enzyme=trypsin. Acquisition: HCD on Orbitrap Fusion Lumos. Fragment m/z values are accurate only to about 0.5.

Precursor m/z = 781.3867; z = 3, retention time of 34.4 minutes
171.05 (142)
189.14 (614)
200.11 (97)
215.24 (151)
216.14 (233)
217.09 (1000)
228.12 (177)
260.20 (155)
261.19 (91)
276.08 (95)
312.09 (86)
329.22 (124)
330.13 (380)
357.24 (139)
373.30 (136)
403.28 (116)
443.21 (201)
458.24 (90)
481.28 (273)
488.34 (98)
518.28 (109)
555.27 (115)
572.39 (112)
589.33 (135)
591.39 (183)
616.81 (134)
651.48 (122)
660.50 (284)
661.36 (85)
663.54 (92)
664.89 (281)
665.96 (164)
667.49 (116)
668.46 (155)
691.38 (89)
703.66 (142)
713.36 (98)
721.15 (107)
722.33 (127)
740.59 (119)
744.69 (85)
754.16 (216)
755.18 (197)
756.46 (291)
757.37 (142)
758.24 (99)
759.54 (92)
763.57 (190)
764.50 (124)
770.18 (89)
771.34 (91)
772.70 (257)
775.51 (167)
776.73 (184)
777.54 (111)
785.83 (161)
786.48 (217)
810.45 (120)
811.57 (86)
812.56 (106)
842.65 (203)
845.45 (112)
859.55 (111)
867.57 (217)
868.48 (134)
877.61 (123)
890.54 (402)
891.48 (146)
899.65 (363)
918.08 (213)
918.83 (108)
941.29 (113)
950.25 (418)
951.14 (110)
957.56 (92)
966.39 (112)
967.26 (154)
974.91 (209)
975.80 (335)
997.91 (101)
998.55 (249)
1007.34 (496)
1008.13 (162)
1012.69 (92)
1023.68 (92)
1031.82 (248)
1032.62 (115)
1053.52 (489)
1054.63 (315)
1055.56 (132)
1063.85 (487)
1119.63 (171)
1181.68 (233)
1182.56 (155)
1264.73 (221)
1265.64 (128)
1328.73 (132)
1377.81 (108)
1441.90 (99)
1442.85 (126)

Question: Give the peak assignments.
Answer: 260.20 = y2 | 373.30 = y3 | 488.34 = y4 | 589.33 = y5 | 660.50 = y6 | 775.51 = y7 | 890.54 = y8 | 1053.52 = y9 | 1181.68 = y10 | 591.39 = y10^2 | 1328.73 = y11 | 664.89 = y11^2 | 1441.90 = y12 | 842.65 = y14^2 | 899.65 = y15^2 | 950.25 = y16^2 | 1007.34 = y17^2 | 1063.85 = y18^2 | 217.09 = b2 | 330.13 = b3 | 877.61 = b15^2 | 189.14 = a2 | 572.39 = y5-NH3 or b10-H2O^2 | 661.36 = y6 M+1 | 891.48 = y8 M+1 | 1054.63 = y9 M+1 | 1182.56 = y10 M+1

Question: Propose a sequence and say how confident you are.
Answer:
* SELNTNLEIM(+15.99)KYDDATDIIK - 99%

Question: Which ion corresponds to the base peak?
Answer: Peak at m/z 217.09, assigned b2: the first 2 residues (SE), charge 1+.

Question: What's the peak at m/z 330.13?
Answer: m/z 330.13 corresponds to b3, i.e. the first 3 residues (SEL), charge 1+.

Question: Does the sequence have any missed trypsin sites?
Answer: Number missed: 1, directly after K11.